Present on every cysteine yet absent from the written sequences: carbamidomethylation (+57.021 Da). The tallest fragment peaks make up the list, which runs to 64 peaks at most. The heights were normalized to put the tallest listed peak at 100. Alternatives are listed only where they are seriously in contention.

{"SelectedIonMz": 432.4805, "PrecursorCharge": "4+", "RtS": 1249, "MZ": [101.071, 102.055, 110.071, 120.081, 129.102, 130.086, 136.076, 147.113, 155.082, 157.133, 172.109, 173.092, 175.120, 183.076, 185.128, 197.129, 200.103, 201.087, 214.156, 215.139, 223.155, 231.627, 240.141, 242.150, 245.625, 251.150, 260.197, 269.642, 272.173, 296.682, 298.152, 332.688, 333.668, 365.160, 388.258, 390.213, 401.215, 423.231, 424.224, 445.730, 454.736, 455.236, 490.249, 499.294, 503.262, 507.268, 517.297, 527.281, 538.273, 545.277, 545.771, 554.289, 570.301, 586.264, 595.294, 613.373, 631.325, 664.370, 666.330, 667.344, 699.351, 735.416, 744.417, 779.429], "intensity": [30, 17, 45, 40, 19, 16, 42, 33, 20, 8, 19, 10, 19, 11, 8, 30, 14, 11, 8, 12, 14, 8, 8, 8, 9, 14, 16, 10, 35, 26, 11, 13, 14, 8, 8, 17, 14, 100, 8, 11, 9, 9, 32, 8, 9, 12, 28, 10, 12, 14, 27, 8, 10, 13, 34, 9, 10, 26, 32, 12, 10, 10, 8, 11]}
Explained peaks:
imm. Q	101.071
imm. E	102.055
imm. H	110.071
y(1)	175.120
internal IAG	242.150
b(4)-NH3++	245.625
y(4)++	269.642
y(2)	272.173
y(5)++	298.152
y(6)++	333.668
y(7)++	390.213
y(3)	401.215
y(8)-H2O++	445.730
y(8)++	454.736
y(8)++ 13C	455.236
y(9)++	490.249
b(4)	507.268
y(4)	538.273
y(10)-H2O++	545.277
y(10)-NH3++	545.771
y(10)++	554.289
y(5)	595.294
y(6)	666.330
y(7)	779.429
Best candidate: (ac)-KHQALQAEIAGHEPR (confidence 99%)
Mods: acetylation on the N-terminus
Elemental formula: C74H119N25O23
From protein: Spectrin alpha chain, non-erythrocytic 1 (SPTAN1, Q13813)
Residues: 825-839
Observed mass: 1725.893 Da
Residues whose order the peaks leave open: K1-A4

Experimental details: Species of origin: Homo sapiens. Digestion enzyme: trypsin. Spectra were acquired by HCD fragmentation.